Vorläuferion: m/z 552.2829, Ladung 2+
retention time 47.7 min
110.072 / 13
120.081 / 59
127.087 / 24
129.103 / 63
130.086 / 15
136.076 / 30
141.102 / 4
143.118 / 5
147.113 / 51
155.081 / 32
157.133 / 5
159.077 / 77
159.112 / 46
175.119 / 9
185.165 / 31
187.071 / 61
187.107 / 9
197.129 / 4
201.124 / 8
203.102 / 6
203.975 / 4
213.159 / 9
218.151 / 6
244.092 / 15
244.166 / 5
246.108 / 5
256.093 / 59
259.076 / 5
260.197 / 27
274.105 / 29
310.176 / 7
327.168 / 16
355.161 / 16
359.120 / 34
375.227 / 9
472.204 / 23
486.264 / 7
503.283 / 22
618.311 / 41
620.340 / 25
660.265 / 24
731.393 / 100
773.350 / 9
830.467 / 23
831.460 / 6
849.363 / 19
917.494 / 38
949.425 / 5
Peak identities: 129.103 -> y1-H2O+, 130.086 -> y1-NH3+, 147.113 -> y1+, 159.077 -> a2+, 159.112 -> internal-SV-CO, 185.165 -> internal-VI-CO, 187.071 -> b2+, 187.107 -> internal-SV, 213.159 -> internal-VI, 244.092 -> internal-DQ, 246.108 -> a3+, 256.093 -> b3-H2O+, 260.197 -> y2+, 274.105 -> b3+, 355.161 -> b4-H2O+, 359.120 -> internal-DQD, 375.227 -> y3+, 472.204 -> internal-IDQD, 503.283 -> y4+, 618.311 -> y5+, 731.393 -> y6+, 830.467 -> y7+, 917.494 -> y8+
Proposed sequence: DASVIDQDLK
Match confidence: 99%
Elemental formula: C46H78N12O19 | Monoisotopic mass: 1102.5506 Da | Precursor mass error: +0.6 ppm | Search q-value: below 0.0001 | Protein: Dolichyl-diphosphooligosaccharide--protein glycosyltransferase subunit 2 (LOC101265028, A0A3Q7GHL8) | Species: Solanum lycopersicum | Observed mass: 1102.551 Da

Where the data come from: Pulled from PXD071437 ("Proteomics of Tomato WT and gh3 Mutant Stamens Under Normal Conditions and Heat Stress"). The material is from Solanum lycopersicum. Stamens ground, lysed in SDT buffer, FASP tryptic digestion, nano-UPLC coupled to Q Exactive Plus orbitrap mass spectrometer. Sample conditions: strain: Micro-Tom; material: stamens from 10 mm floral buds. Enzymatic digestion was performed using trypsin.